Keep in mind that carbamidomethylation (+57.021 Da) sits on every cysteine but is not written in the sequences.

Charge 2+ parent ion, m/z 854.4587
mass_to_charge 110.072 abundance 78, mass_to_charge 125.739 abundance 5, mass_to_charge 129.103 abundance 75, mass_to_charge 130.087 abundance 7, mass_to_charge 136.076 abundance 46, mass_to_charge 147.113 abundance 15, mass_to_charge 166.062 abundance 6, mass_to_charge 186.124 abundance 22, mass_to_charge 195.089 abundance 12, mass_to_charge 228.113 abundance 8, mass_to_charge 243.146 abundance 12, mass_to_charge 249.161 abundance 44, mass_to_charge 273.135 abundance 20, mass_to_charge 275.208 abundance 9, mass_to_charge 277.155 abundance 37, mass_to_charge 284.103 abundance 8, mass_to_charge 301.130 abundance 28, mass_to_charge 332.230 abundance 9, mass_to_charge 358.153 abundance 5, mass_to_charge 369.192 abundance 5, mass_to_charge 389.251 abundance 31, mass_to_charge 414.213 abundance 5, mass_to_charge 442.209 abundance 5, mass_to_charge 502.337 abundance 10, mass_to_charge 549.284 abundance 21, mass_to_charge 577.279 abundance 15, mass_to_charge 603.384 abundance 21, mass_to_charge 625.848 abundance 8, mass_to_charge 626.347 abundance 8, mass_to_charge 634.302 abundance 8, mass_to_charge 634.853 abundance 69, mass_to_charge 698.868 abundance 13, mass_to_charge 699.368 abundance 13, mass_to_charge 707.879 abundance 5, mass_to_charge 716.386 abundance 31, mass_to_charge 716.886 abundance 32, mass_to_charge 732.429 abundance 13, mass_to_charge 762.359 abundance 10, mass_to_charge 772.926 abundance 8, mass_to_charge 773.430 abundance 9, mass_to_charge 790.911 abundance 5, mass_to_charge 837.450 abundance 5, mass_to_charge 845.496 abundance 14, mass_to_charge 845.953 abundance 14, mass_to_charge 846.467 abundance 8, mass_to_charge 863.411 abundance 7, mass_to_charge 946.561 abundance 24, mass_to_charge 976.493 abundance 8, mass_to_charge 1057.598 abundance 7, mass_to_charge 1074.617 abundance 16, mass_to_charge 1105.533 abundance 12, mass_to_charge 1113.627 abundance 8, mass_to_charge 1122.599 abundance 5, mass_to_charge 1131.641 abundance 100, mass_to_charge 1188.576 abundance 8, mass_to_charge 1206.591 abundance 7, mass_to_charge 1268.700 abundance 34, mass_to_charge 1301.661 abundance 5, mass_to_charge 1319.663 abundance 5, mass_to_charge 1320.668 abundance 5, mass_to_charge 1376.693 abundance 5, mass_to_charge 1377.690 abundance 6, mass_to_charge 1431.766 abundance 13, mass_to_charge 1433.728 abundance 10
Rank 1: YLYHGQTLETLGGKK 99%
Modifications: none; Precursor mass error: +2.2 ppm; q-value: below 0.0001; Source protein: Transforming growth factor-beta-induced protein ig-h3 (TGFBI, Q15582); Species: Homo sapiens; Observed mass: 1706.903 Da
Assigned peaks: immonium H 110.07; y1-H2O 129.10; y1-NH3 130.09; immonium Y 136.08; y1 147.11; int GK 186.12; int HG 195.09; int GGK 243.15; a2 249.16; int YH-CO 273.14; y2 275.21; b2 277.16; int YH 301.13; y3 332.23; int YHG 358.15; y4 389.25; int LYH 414.21; y5 502.34; a4 549.28; b4 577.28; y6 603.38; y12-H2O++ 625.85; y12-H2O++ iso1 626.35; b5 634.30; y12++ 634.85; y13-NH3++ 707.88; y13++ 716.39; y13++ iso1 716.89; y7 732.43; b6 762.36; y14++ 772.93; y14++ iso1 773.43; prec-NH3++ 845.95; b7 863.41; y9 946.56; b8 976.49; y10-NH3 1057.60; y10 1074.62; b9 1105.53; y11-H2O 1113.63; y11 1131.64; b10-H2O 1188.58; b10 1206.59; y12 1268.70; b11-H2O 1301.66; b11 1319.66; b11 iso1 1320.67; b12 1376.69; b12 iso1 1377.69; y13 1431.77

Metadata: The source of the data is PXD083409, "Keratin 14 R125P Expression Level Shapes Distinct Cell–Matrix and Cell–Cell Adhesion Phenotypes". Derived from Homo sapiens. Conditions of this sample: material: integrin adhesion complexes from keratinocytes; time: 72 h culture; extract: DTBP-crosslinked integrin adhesion complex isolation, in-gel trypsin digestion. Proteolysis: trypsin. Instrument = Q Exactive HF.